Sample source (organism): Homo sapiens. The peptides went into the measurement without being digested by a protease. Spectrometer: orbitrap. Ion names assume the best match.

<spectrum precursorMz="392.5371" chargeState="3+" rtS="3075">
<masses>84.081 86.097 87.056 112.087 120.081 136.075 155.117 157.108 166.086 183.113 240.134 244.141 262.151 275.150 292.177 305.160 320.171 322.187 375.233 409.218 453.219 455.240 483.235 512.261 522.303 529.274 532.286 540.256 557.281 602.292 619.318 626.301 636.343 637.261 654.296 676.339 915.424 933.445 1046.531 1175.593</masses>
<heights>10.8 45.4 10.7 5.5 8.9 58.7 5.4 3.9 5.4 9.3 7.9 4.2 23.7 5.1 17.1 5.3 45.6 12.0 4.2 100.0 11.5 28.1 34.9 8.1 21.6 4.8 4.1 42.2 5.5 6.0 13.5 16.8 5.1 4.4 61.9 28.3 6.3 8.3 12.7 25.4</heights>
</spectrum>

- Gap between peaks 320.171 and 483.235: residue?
  The interval measures 163.064 and matches tyrosine (Y), residue mass 163.063.

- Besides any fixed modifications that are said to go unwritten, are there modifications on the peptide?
  Modifications to report: none.

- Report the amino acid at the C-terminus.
  Phenylalanine [F].

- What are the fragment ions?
  y3	409.218
b5	654.296
immonium Y	136.075
b2	320.171
immonium L/I	86.097
b4	540.256
b3	483.235
y6-NH3	676.339
a3	455.240
precursor	1175.593
y4	522.303
a2	292.177
a5	626.301
y5-NH3	619.318
y2	322.187
immonium N	87.056
immonium F	120.081
a4	512.261
immonium R-NH3	112.087
y1	166.086
y2-NH3	305.160
y5	636.343
internal-SR	244.141

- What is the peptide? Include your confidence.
  RYYGNISRF (prob. 99%)

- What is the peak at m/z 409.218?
  At m/z 409.218: y3, corresponding to the last 3 residues (SRF), charge 1+.

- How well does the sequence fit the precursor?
  Calculation gives m/z 392.5367, hence an error of +1.0 ppm.